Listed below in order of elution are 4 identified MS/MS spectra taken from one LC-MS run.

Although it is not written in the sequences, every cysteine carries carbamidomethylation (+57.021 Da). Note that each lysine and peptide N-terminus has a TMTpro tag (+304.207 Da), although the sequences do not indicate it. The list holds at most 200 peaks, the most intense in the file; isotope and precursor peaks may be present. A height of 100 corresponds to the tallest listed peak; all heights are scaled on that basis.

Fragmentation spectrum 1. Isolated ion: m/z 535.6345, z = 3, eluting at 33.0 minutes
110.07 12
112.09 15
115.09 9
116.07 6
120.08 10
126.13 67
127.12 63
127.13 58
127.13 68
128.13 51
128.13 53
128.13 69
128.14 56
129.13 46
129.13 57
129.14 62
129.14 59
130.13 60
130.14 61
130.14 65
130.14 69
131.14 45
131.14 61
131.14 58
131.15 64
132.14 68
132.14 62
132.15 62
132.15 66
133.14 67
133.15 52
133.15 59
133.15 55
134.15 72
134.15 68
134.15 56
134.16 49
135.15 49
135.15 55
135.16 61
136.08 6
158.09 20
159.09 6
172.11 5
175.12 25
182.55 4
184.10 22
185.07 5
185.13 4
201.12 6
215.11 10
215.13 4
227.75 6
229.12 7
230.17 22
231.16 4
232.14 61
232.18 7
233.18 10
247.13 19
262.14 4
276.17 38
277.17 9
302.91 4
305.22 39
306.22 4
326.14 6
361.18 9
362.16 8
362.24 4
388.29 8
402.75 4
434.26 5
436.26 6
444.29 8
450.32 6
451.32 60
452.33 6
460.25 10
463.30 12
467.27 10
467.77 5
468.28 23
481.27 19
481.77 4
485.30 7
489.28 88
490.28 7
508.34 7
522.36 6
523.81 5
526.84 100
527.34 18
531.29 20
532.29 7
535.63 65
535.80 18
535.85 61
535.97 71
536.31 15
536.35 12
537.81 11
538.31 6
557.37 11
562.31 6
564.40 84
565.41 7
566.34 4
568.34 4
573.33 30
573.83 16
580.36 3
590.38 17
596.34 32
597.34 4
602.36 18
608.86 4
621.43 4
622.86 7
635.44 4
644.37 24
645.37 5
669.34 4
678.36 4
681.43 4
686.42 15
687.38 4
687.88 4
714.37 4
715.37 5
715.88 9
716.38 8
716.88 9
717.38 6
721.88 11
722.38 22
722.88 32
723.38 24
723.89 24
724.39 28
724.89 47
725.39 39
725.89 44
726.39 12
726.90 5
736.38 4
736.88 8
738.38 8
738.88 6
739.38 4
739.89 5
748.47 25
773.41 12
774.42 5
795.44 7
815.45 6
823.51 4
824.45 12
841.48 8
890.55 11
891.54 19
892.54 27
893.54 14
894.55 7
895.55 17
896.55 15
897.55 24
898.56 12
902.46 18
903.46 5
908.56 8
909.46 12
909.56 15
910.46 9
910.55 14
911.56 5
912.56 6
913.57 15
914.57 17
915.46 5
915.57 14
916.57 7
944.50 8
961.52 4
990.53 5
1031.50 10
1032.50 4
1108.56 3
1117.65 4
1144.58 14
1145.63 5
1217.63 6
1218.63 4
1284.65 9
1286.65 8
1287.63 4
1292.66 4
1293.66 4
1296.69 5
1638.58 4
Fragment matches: immonium R-NH3 (112.09), tag reporter (126.13), tag reporter (127.12), tag reporter (127.13), tag reporter (127.13), tag reporter (128.13), tag reporter (128.13), tag reporter (128.13), tag reporter (128.14), tag reporter (129.13), tag reporter (129.13), tag reporter (129.14), tag reporter (129.14), tag reporter (130.13), tag reporter (130.14), tag reporter (130.14), tag reporter (130.14), tag reporter (131.14), tag reporter (131.14), tag reporter (131.14), tag reporter (131.15), tag reporter (132.14), tag reporter (132.14), tag reporter (132.15), tag reporter (132.15), tag reporter (133.14), tag reporter (133.15), tag reporter (133.15), tag reporter (133.15), tag reporter (134.15), tag reporter (134.15), tag reporter (134.15), tag reporter (134.16), tag reporter (135.15), tag reporter (135.15), tag reporter (135.16), y1-NH3 (158.09), y1 (175.12), y2-NH3 (215.11), b1++ (231.16), y2 (232.14), whole tag (305.22), whole tag iso1 (306.22), y3 (361.18), y4 (460.25), b5++ (481.27), b5++ iso1 (481.77), y5 (531.29), y5 iso1 (532.29), p+++ (535.63), p+++ iso1 (535.97), p+++ iso2 (536.31), b6++ (537.81), b6++ iso1 (538.31), b2-NH3 (557.37), b7++ (573.33), b7++ iso1 (573.83), b8++ (622.86), y6 (644.37), y6 iso1 (645.37), b3-NH3 (686.42), b9++ (687.38), b9++ iso1 (687.88), y7 (773.41), y7 iso1 (774.42), b4-NH3 (815.45), y8 (902.46), y8 iso1 (903.46), b5-NH3 (944.50), b5 (961.52), y9 (1031.50), y9 iso1 (1032.50), y10 (1144.58)
Top hit: RLEEELAVEGR
Chance of being right: 99%
Other possibilities: none

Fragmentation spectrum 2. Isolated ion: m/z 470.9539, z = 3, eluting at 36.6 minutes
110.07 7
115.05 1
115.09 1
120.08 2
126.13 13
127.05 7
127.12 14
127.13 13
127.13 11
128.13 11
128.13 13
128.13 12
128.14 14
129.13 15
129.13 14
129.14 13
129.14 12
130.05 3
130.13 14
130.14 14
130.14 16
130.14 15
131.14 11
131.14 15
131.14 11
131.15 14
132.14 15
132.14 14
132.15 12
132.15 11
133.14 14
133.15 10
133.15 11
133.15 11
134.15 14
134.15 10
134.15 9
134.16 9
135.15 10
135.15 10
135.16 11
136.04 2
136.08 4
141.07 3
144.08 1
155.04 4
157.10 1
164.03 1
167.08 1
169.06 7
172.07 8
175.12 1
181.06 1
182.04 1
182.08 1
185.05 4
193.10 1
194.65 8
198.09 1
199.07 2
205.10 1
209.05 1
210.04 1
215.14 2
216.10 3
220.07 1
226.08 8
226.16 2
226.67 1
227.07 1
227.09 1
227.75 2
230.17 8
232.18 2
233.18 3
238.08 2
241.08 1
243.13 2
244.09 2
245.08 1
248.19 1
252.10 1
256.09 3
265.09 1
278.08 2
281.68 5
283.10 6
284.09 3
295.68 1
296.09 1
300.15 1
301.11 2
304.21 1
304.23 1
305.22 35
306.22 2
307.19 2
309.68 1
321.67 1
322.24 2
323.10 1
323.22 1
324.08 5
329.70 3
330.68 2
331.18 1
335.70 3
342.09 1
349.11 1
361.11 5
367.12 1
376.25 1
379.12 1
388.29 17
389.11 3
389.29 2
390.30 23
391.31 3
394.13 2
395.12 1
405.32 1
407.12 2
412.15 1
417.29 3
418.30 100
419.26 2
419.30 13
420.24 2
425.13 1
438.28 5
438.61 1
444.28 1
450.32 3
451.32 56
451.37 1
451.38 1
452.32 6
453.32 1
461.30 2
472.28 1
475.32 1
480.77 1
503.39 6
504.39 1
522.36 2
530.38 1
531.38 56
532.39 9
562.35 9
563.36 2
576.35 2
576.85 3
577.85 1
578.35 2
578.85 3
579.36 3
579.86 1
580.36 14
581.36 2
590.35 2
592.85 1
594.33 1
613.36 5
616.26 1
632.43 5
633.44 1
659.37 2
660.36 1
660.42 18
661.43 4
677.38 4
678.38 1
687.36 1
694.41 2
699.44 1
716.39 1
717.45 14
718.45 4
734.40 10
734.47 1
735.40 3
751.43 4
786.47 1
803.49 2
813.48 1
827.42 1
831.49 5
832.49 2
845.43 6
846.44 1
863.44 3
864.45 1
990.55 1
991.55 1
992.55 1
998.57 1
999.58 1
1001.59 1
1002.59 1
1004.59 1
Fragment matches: tag reporter (126.13), tag reporter (127.12), tag reporter (127.13), tag reporter (127.13), tag reporter (128.13), tag reporter (128.13), tag reporter (128.13), tag reporter (128.14), tag reporter (129.13), tag reporter (129.13), tag reporter (129.14), tag reporter (129.14), tag reporter (130.13), tag reporter (130.14), tag reporter (130.14), tag reporter (130.14), tag reporter (131.14), tag reporter (131.14), tag reporter (131.14), tag reporter (131.15), tag reporter (132.14), tag reporter (132.14), tag reporter (132.15), tag reporter (132.15), tag reporter (133.14), tag reporter (133.15), tag reporter (133.15), tag reporter (133.15), tag reporter (134.15), tag reporter (134.15), tag reporter (134.15), tag reporter (134.16), tag reporter (135.15), tag reporter (135.15), tag reporter (135.16), GN-CO internal (144.08), GN internal (172.07), LE-CO internal (215.14), NE-CO internal (216.10), NE-H2O internal (226.08), y1++ (226.16), y1++ iso1 (226.67), LE internal (243.13), NE internal (244.09), y2-H2O++ (281.68), EGN-H2O internal (283.10), LEG internal (300.15), EGN internal (301.11), whole tag (305.22), whole tag iso1 (306.22), a1 (390.30), a1 iso1 (391.31), b1 (418.30), b1 iso1 (419.30), y1 (451.32), y1 iso1 (452.32), y1 iso2 (453.32), a2 (503.39), a2 iso1 (504.39), b2 (531.38), b2 iso1 (532.39), y2-H2O (562.35), y2-H2O iso1 (563.36), y2 (580.36), y2 iso1 (581.36), a3 (632.43), a3 iso1 (633.44), b3 (660.42), b3 iso1 (661.43), y3-NH3 (677.38), y3-NH3 iso1 (678.38), y3 (694.41), b4-H2O (699.44), b4 (717.45), b4 iso1 (718.45), y4-NH3 (734.40), y4-NH3 iso1 (735.40), y4 (751.43), a5 (803.49), b5-H2O (813.48), b5 (831.49), y5-NH3 (863.44), y5-NH3 iso1 (864.45)
Top hit: LLEGNEK
Chance of being right: 98%
Other possibilities: none

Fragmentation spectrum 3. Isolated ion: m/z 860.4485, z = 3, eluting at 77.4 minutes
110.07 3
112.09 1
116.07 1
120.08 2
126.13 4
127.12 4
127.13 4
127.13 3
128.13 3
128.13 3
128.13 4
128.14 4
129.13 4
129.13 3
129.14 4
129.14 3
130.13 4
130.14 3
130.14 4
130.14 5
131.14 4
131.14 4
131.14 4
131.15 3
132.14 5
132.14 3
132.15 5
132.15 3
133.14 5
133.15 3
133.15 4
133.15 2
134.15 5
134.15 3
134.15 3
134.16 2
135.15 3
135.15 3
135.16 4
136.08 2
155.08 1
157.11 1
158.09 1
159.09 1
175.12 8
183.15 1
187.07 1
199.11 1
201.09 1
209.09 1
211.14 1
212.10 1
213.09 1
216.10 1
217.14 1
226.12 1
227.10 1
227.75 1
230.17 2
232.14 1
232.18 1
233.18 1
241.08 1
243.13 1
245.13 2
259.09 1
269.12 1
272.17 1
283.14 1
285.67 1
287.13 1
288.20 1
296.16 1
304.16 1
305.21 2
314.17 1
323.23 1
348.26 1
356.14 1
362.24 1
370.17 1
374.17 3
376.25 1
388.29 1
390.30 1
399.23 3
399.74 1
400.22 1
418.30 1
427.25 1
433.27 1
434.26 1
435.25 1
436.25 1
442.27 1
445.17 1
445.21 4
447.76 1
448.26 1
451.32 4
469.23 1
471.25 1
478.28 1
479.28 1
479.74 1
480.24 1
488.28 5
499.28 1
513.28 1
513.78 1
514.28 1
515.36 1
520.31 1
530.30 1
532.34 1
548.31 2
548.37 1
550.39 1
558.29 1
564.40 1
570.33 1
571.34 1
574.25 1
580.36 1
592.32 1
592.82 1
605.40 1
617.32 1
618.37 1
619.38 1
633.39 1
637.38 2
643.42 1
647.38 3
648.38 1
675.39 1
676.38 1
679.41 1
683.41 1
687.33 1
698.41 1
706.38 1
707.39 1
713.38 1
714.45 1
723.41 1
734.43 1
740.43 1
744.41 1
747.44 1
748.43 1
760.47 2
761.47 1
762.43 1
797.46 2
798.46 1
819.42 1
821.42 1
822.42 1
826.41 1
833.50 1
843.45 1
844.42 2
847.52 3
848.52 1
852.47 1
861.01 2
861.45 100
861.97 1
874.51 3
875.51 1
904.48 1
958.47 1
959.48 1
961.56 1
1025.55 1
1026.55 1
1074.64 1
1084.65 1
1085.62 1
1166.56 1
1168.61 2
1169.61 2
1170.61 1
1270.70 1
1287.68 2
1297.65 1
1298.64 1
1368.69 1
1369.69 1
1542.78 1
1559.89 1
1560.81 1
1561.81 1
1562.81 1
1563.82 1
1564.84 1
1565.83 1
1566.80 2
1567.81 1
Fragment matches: immonium H (110.07), immonium R-NH3 (112.09), immonium F (120.08), tag reporter (126.13), tag reporter (127.12), tag reporter (127.13), tag reporter (127.13), tag reporter (128.13), tag reporter (128.13), tag reporter (128.13), tag reporter (128.14), tag reporter (129.13), tag reporter (129.13), tag reporter (129.14), tag reporter (129.14), tag reporter (130.13), tag reporter (130.14), tag reporter (130.14), tag reporter (130.14), tag reporter (131.14), tag reporter (131.14), tag reporter (131.14), tag reporter (131.15), tag reporter (132.14), tag reporter (132.14), tag reporter (132.15), tag reporter (132.15), tag reporter (133.14), tag reporter (133.15), tag reporter (133.15), tag reporter (133.15), tag reporter (134.15), tag reporter (134.15), tag reporter (134.15), tag reporter (134.16), tag reporter (135.15), tag reporter (135.15), tag reporter (135.16), y1-H2O (157.11), y1-NH3 (158.09), immonium W (159.09), y1 (175.12), GGP internal (212.10), y2 (232.14), b2++ (285.67), whole tag (305.21), b5++ (399.23), b5++ iso1 (399.74), b1 (442.27), b6++ (447.76), b6++ iso1 (448.26), y4 (478.28), y4 iso1 (479.28), y8++ (479.74), b7++ (513.28), b7++ iso1 (513.78), b7++ iso2 (514.28), b2 (570.33), b2 iso1 (571.34), b3 (683.41), y6 (706.38), y6 iso1 (707.39), b4-NH3 (723.41), b4 (740.43), b5 (797.46), b5 iso1 (798.46), y7 (821.42), y7 iso1 (822.42), y8 (958.47), y8 iso1 (959.48), b7 (1025.55), b7 iso1 (1026.55), y10 (1168.61), y10 iso1 (1169.61), y10 iso2 (1170.61), y11 (1297.65), y12 (1368.69), y12 iso1 (1369.69)
Top hit: HQLGGPMWAEPIHDLDFVGR
Chance of being right: 90%
Other possibilities: none

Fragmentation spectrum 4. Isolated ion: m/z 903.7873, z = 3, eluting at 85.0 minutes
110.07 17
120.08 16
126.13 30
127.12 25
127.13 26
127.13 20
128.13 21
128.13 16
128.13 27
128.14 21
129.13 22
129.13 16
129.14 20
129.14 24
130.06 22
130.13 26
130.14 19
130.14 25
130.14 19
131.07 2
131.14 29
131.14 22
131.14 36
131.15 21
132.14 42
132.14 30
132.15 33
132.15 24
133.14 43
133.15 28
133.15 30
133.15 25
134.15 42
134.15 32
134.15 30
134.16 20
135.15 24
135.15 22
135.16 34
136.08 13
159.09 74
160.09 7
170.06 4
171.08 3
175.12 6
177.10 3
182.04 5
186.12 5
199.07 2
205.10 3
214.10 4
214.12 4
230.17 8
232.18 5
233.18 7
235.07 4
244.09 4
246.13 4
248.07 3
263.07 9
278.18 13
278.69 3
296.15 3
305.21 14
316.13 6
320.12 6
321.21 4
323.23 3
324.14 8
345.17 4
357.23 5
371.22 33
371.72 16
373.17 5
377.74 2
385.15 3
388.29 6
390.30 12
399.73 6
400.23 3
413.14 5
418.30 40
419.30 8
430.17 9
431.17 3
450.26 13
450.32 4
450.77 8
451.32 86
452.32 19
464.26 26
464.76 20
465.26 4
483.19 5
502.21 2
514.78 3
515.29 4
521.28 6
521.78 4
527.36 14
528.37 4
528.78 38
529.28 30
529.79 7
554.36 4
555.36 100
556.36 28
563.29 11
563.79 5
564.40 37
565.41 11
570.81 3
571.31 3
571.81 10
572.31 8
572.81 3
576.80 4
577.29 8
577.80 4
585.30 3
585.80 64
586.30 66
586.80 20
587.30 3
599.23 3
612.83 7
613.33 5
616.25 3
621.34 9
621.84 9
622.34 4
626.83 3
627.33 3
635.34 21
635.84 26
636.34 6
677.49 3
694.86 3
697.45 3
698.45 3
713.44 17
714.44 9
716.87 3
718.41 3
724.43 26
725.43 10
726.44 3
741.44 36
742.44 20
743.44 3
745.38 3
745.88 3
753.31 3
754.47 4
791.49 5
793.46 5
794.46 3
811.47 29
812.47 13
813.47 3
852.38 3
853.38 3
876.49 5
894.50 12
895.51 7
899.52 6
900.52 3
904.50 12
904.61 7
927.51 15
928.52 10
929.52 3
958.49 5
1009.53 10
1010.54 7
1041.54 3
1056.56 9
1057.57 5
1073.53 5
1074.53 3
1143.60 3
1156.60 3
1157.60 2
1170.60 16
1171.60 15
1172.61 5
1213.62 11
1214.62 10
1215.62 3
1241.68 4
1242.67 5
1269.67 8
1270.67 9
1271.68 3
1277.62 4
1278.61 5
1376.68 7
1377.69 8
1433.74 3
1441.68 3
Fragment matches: immonium H (110.07), immonium F (120.08), tag reporter (126.13), tag reporter (127.12), tag reporter (127.13), tag reporter (127.13), tag reporter (128.13), tag reporter (128.13), tag reporter (128.13), tag reporter (128.14), tag reporter (129.13), tag reporter (129.13), tag reporter (129.14), tag reporter (129.14), tag reporter (130.13), tag reporter (130.14), tag reporter (130.14), tag reporter (130.14), tag reporter (131.14), tag reporter (131.14), tag reporter (131.14), tag reporter (131.15), tag reporter (132.14), tag reporter (132.14), tag reporter (132.15), tag reporter (132.15), tag reporter (133.14), tag reporter (133.15), tag reporter (133.15), tag reporter (133.15), tag reporter (134.15), tag reporter (134.15), tag reporter (134.15), tag reporter (134.16), tag reporter (135.15), tag reporter (135.15), tag reporter (135.16), immonium Y (136.08), immonium W (159.09), immonium W iso1 (160.09), GF-CO internal (177.10), NV-CO internal (186.12), GF internal (205.10), NV internal (214.12), M[Oxidation]S internal (235.07), EN internal (244.09), SC internal (248.07), DM[Oxidation] internal (263.07), b2++ (278.18), b2++ iso1 (278.69), HW-CO internal (296.15), whole tag (305.21), WE internal (316.13), GFD internal (320.12), HW internal (324.14), WW-CO internal (345.17), b3++ (371.22), b3++ iso1 (371.72), WW internal (373.17), a1 (390.30), b1 (418.30), b1 iso1 (419.30), WEN internal (430.17), WEN internal iso1 (431.17), y1 (451.32), y1 iso1 (452.32), b4++ (464.26), b4++ iso1 (464.76), b4++ iso2 (465.26), YGFD internal (483.19), WWE internal (502.21), a2 (527.36), a2 iso1 (528.37), b5++ (528.78), b5++ iso1 (529.28), b5++ iso2 (529.79), b2 (555.36), b2 iso1 (556.36), y2 (564.40), y2 iso1 (565.41), b6-H2O++ (576.80), b6-NH3++ (577.29), b6-NH3++ iso1 (577.80), b6++ (585.80), b6++ iso1 (586.30), b6++ iso2 (586.80), b6++ iso3 (587.30), WWEN internal (616.25), b7++ (635.34), b7++ iso1 (635.84), b7++ iso2 (636.34), a3 (713.44), a3 iso1 (714.44), b8++ (716.87), y3 (724.43), y3 iso1 (725.43), y3 iso2 (726.44), b3 (741.44), b3 iso1 (742.44), b3 iso2 (743.44), b9++ (745.38), b9++ iso1 (745.88), y4-H2O (793.46), y4-H2O iso1 (794.46), y4 (811.47), y4 iso1 (812.47), y4 iso2 (813.47), y5-CH4SO (894.50), y5-CH4SO iso1 (895.51), a4 (899.52), a4 iso1 (900.52), b4 (927.51), b4 iso1 (928.52), b4 iso2 (929.52), y5 (958.49), y6-CH4SO (1009.53), y6-CH4SO iso1 (1010.54), b5 (1056.56), b5 iso1 (1057.57), y6 (1073.53), y7-CH4SO (1156.60), y7-CH4SO iso1 (1157.60), b6 (1170.60), b6 iso1 (1171.60), b6 iso2 (1172.61), y8-CH4SO (1213.62), y8-CH4SO iso1 (1214.62), y8-CH4SO iso2 (1215.62), a7 (1241.68), a7 iso1 (1242.67), b7 (1269.67), b7 iso1 (1270.67), b7 iso2 (1271.68), y8 (1277.62), y9-CH4SO (1376.68), y9-CH4SO iso1 (1377.69)
Top hit: IHWWENVYGFDM[Oxidation]SCIK
Chance of being right: 99%
Other possibilities: none

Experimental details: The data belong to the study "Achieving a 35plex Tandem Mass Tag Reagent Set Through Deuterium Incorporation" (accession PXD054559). The origin of the sample is Homo sapiens. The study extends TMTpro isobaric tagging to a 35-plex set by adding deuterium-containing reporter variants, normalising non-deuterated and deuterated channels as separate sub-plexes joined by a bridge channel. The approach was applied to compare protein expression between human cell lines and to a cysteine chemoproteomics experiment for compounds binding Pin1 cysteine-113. Sample details: material: cells. Digestion enzyme: trypsin. Fragmentation method: HCD.